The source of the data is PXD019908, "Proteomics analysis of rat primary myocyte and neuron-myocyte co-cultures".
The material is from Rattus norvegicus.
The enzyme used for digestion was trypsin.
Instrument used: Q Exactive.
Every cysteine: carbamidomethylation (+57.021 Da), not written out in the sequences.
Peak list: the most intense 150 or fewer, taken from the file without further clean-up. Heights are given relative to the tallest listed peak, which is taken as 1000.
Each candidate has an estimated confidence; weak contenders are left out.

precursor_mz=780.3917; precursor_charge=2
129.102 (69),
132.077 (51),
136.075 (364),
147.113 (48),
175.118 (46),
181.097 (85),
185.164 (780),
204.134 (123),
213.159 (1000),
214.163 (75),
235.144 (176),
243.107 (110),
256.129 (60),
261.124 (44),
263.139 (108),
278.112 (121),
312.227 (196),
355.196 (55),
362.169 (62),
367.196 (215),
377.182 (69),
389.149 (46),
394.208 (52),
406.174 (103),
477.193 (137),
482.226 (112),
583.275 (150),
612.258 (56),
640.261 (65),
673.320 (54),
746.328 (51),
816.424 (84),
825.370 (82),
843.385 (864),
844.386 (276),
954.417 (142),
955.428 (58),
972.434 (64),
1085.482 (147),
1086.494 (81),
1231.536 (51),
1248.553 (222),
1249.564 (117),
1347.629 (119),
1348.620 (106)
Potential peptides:
#1 IVVYNQPYTDYGK (prob. 99%)
Mods: none | Share of listed intensity explained: 87% | Bond coverage: 10 of 12 | Residues the ladder does not order: I1-V2, N5-Q6
Peak identities: b2 at 213.159, y7 at 843.385, a2 at 185.164, imm Y at 136.075, y7 13C at 844.386, y10 at 1248.553, y3 at 367.196, b3 at 312.227, VY-CO internal at 235.144, y5 at 583.275, y9 at 1085.482, y8-NH3 at 954.417, y2 at 204.134, YN internal at 278.112, y11 at 1347.629, y10 13C at 1249.564, y4 at 482.226, NQ internal at 243.107, VY internal at 263.139, YNQ internal at 406.174, y7-H2O at 825.370, y9 13C at 1086.494, b2 13C at 214.163, VYN internal at 377.182, y1-H2O at 129.102, PYTDY internal at 640.261, PYT internal at 362.169, y8-NH3 13C at 955.428, y6 at 746.328, y10-NH3 at 1231.536, y1 at 147.113, PY internal at 261.124